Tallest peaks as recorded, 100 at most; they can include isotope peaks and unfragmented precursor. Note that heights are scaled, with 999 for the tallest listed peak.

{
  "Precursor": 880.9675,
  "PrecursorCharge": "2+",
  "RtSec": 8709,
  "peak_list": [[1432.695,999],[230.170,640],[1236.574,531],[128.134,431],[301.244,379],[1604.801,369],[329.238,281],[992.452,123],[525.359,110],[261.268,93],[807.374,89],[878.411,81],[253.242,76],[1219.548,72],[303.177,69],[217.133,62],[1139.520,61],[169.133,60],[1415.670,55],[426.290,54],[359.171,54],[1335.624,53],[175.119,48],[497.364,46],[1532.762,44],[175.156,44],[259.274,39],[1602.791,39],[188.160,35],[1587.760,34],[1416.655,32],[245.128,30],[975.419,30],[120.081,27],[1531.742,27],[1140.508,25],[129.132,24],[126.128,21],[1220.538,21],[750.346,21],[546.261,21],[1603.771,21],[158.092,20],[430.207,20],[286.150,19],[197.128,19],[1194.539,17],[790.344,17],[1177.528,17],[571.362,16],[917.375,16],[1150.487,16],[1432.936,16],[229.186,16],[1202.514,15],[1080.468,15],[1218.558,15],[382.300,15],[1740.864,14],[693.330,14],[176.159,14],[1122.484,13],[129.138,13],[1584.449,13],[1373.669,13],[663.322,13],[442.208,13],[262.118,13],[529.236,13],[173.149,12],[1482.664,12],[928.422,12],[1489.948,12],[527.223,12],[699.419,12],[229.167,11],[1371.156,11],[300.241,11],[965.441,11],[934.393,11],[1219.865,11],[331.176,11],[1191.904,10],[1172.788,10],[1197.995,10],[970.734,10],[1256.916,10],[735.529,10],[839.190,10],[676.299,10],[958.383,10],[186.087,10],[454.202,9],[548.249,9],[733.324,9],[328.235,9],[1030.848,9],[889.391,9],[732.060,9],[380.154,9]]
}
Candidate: (tmt)-VPVPFNAGGFGGEQR (firm)
PTMs: a TMT 6/10/11-plex tag on the N-terminus
Chemical formula: C77[13C]4H122N21[15N]O22
Mass error: -0.2 ppm
Bonds covered: 12 of 14
Species: Mytilus galloprovincialis
Observed mass: 1759.920 Da
Peak annotations: y14 at 1432.70, cleaved tag at 230.17, y12 at 1236.57, tag reporter at 128.13, a1 at 301.24, b1 at 329.24, y10 at 992.45, b3 at 525.36, y8 at 807.37, y9 at 878.41, y12-NH3 at 1219.55, y2 at 303.18, internal PF-CO at 217.13, y11 at 1139.52, internal PV-CO at 169.13, y14-NH3 at 1415.67, b2 at 426.29, internal PFN at 359.17, y1 at 175.12, a3 at 497.36, internal PF at 245.13, y10-NH3 at 975.42, imm. F at 120.08, tag reporter at 129.13, tag reporter at 126.13, y7 at 750.35, y5 at 546.26, y1-NH3 at 158.09, internal PFNA at 430.21, y2-NH3 at 286.15, internal PV at 197.13, y8-NH3 at 790.34, y12-H2O at 1218.56, y6 at 693.33, tag reporter at 129.14, internal FN at 262.12, y5-NH3 at 529.24, y6-NH3 at 676.30, internal NA at 186.09, y7-NH3 at 733.32

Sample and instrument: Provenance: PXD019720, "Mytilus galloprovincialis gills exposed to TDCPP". Biological source: Mytilus galloprovincialis. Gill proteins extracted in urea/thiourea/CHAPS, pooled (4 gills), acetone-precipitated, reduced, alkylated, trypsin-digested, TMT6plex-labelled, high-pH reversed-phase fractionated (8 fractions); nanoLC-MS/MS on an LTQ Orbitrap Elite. Experimental condition: run type: fraction series; material: gills; mixed conditions: control, solvent control (acetone) and TDCPP 10 µg/L at 7 and 28 days; extract: high pH reversed-phase peptide fraction; fraction: fraction 7. Protease used: trypsin. Spectra were acquired on LTQ Orbitrap Elite.